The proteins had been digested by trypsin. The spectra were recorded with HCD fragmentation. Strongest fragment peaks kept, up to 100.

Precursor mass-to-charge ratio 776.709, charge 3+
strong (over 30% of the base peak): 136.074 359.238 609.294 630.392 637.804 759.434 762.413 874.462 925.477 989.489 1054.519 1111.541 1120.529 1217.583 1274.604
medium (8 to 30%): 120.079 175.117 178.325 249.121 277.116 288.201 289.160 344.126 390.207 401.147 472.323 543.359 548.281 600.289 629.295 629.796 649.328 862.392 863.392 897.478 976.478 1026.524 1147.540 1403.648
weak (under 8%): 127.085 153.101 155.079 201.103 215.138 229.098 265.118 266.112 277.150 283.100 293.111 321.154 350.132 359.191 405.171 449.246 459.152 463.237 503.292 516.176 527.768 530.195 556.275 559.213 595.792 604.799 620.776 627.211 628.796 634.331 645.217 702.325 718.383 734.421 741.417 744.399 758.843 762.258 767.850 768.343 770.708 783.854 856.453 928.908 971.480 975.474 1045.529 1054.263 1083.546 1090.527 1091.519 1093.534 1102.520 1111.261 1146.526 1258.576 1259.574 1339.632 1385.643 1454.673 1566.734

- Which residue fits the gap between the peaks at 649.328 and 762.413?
  Between the peaks lies a gap of 113.085, matching leucine or isoleucine (L/I), for which the residue mass is 113.084.

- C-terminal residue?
  Arginine, i.e. R.

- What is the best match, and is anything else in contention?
    YRVETLYEGPMDDESAIAIR	confident, 99%

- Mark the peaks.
  127.085 (int GP-CO), 136.074 (immonium Y), 155.079 (int GP), 175.117 (y1), 201.103 (int PM-CO), 215.138 (int TL), 229.098 (int PM), 265.118 (int YE-CO), 288.201 (y2), 293.111 (int YE), 344.126 (int PMD), 350.132 (int YEG), 359.238 (y3), 401.147 (int GPMD), 459.152 (int PMDD), 463.237 (b7++), 472.323 (y4), 527.768 (b8++), 543.359 (y5), 548.281 (b4), 556.275 (b9++), 595.792 (b10-H2O++), 600.289 (y11-H2O++), 604.799 (b10++), 609.294 (y11++), 628.796 (y12-H2O++), 629.295 (y12-NH3++), 629.796 (y12-NH3++ isotope), 630.392 (y6), 637.804 (y12++), 649.328 (b5), 702.325 (y13++), 734.421 (a6), 741.417 (y7-H2O), 744.399 (b6-H2O), 759.434 (y7), 762.413 (b6), 770.708 (prec-H2O+++), 783.854 (y14++), 856.453 (y8-H2O), 874.462 (y8), 897.478 (a7), 925.477 (b7), 928.908 (b16++), 971.480 (y9-H2O), 989.489 (y9), 1026.524 (a8), 1054.519 (b8), 1083.546 (a9), 1093.534 (b9-H2O), 1102.520 (y10-H2O), 1111.541 (b9), 1120.529 (y10), 1217.583 (y11), 1274.604 (y12), 1339.632 (b11), 1385.643 (y13-H2O), 1403.648 (y13)
Probable second peptide in the scan: FEQGNLC[+125.0477]MLTGGR (2+, m/z 775.86): 277.116 (b2), 289.160 (y3), 390.207 (y4), 503.292 (y5), 634.331 (y6), 862.392 (y7), 975.474 (y8)